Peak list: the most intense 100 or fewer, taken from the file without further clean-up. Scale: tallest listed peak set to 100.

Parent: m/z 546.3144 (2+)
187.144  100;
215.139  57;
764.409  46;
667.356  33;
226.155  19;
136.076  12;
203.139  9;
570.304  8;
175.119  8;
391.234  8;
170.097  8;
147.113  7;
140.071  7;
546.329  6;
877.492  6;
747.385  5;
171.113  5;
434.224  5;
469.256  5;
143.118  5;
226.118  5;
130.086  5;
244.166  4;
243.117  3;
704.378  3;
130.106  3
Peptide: TLIPPTFFR
P(correct): 99%
Mods: none
Mass error: -3.0 ppm
Explained intensity: 70%
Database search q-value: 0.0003
Protein match: Collagen alpha-1(XV) chain (COL15A1, F6Q947)
Residues: 80-88
Protein's organism: Equus caballus
Observed mass: 1090.614 Da
Residues the ladder does not order: T1-L2
Peak identities: y1 at 175.119 | a2 at 187.144 | b2 at 215.139 | y3 at 469.256 | y4 at 570.304 | y5 at 667.356 | y6-NH3 at 747.385 | y6 at 764.409 | y7 at 877.492

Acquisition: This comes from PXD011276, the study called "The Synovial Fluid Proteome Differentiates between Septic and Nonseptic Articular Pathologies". In terms of species, the sample is from Equus caballus. Experimental condition: material: synovial fluid; health: osteoarthritis; extract: ProteoMiner low-abundance protein enrichment, on-bead tryptic digest. Digested with trypsin. The spectra were recorded on Q Exactive.